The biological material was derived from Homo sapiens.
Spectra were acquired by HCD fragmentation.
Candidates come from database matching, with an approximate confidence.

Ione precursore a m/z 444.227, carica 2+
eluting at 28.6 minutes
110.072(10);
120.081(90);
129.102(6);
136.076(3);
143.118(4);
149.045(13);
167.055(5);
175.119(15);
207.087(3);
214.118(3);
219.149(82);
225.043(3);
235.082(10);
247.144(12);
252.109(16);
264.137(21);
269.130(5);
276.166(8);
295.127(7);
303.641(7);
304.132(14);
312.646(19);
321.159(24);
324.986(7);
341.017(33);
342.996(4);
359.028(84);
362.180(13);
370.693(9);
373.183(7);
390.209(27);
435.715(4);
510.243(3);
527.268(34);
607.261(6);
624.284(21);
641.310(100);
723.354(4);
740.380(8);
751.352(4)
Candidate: FVNHNTR - 99%
PTMs: none
Molecular formula: C38H58N14O11
Calculated monoisotopic mass: 886.4409 Da
Fragment assignments:
110.072(10) [immonium H];
120.081(90) [immonium F];
129.102(6) [n/a];
136.076(3) [n/a];
143.118(4) [n/a];
149.045(13) [n/a];
167.055(5) [n/a];
175.119(15) [y1];
207.087(3) [n/a];
214.118(3) [int. VN];
219.149(82) [a2];
225.043(3) [n/a];
235.082(10) [n/a];
247.144(12) [b2];
252.109(16) [int. NH];
264.137(21) [y4²⁺];
269.130(5) [n/a];
276.166(8) [y2];
295.127(7) [n/a];
303.641(7) [n/a];
304.132(14) [n/a];
312.646(19) [y5-NH3²⁺];
321.159(24) [y5²⁺];
324.986(7) [n/a];
341.017(33) [n/a];
342.996(4) [n/a];
359.028(84) [n/a];
362.180(13) [y6-NH3²⁺];
370.693(9) [y6²⁺];
373.183(7) [y3-NH3];
390.209(27) [y3];
435.715(4) [p-NH3²⁺];
510.243(3) [y4-NH3];
527.268(34) [y4];
607.261(6) [n/a];
624.284(21) [y5-NH3];
641.310(100) [y5];
723.354(4) [y6-NH3];
740.380(8) [y6];
751.352(4) [n/a]